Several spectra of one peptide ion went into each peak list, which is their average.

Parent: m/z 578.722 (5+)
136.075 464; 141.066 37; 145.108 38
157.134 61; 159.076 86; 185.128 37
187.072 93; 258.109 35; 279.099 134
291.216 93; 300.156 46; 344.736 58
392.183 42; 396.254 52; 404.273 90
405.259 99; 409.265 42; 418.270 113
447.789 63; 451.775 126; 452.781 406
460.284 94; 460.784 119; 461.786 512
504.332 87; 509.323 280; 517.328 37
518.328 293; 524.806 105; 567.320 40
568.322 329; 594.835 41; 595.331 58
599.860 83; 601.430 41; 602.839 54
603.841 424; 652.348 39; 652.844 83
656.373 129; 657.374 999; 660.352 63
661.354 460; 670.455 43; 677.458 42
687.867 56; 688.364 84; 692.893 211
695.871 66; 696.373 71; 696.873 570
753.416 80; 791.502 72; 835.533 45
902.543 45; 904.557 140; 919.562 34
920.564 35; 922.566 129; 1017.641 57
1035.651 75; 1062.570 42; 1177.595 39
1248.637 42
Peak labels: y1 291.216; y2 405.259; y3 677.458; y4 791.502; y4++ 396.254; y5 919.562; y5++ 460.284; y6++ 524.806; y7++ 568.322; y8++ 603.841; y9++ 661.354; y10++ 696.873; y11++ 753.416; b3 601.430; b4++ 344.736; b5 835.533; b5++ 418.270; b6 922.566; b6++ 461.786; b7 1035.651; b7++ 518.328; b8++ 599.860; b9++ 657.374; b10++ 692.893; y5-NH3 902.543; y5-NH3++ 451.775; y8-H2O++ 594.835; y8-NH3++ 595.331; y9-H2O++ 652.348; y9-NH3++ 652.844; y10-H2O++ 687.867; y10-NH3++ 688.364; b4-H2O 670.455; b5-H2O++ 409.265; b6-H2O 904.557; b6-H2O++ 452.781; b7-H2O 1017.641; b7-H2O++ 509.323; internal AS-H2O 141.066; internal LA-CO 157.134; internal AS 159.076; internal LA 185.128; internal DA 187.072; internal EQ 258.109; internal YD 279.099; internal DAL 300.156; internal LYD 392.183; Y immonium 136.075; tag ion 145.108; y5 isotope 920.564
Proposed peptides:
* (itraq4)-K(itraq4)LASFSLYDALADASEQNK(itraq4)NK(itraq4) [99%]
Modifications: an iTRAQ 4-plex tag on the N-terminus, an iTRAQ 4-plex tag on K1, an iTRAQ 4-plex tag on K19 and an iTRAQ 4-plex tag on K21
Calculated monoisotopic mass: 2888.5731 Da
Matched intensity: 89%
Order not fixed by the main ion series: K1-A3

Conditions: The sample was prepared from Plasmodium falciparum. Fragmentation method: HCD.